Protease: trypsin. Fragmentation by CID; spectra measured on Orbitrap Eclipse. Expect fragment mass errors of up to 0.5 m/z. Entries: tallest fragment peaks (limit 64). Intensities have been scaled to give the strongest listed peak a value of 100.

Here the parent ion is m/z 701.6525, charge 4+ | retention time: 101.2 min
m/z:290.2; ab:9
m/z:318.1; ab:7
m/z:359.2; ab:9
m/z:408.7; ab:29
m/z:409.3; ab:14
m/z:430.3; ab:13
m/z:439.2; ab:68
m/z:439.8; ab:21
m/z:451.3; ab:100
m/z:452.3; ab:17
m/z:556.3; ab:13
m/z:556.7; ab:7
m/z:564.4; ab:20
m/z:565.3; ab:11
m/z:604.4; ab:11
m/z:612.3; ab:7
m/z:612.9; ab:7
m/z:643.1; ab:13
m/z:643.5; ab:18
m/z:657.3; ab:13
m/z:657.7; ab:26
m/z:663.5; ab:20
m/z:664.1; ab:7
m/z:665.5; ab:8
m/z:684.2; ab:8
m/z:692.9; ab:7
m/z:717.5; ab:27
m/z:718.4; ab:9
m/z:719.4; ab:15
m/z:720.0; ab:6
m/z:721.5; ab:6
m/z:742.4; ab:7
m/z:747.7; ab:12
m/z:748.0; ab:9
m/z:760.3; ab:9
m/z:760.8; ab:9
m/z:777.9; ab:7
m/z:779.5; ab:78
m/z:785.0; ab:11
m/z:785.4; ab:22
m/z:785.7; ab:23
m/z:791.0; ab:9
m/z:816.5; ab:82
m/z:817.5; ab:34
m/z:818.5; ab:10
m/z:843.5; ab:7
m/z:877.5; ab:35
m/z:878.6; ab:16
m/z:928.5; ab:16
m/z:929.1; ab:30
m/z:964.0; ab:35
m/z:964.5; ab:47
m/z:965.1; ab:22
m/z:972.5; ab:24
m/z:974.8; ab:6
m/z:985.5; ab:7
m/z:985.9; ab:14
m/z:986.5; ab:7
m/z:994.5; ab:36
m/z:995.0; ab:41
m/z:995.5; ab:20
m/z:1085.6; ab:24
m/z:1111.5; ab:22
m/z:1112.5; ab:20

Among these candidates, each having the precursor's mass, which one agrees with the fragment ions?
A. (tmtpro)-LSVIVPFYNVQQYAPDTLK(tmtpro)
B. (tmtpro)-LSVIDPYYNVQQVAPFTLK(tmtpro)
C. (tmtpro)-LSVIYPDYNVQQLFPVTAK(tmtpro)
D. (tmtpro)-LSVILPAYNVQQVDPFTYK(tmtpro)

The answer is A.

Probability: 99%
Fragment matches:
- 451.3: y1
- 816.5: b5
- 439.2: y5^2
- 964.5: b14^2
- 995.0: y14^2
- 877.5: y5
- 817.5: b5 M+1
- 717.5: b4
- 1111.5: y7 or b17-18^2
- 564.4: y2
- 452.3: y1 M+1
- 878.6: y5 M+1
- 928.5: b13^2
- 719.4: b10^2
- 556.3: y7^2
- 604.4: b3
- 718.4: b4 M+1
- 791.0: y11^2
- 665.5: y3
- 985.5: y14-18^2
- 612.3: b8^2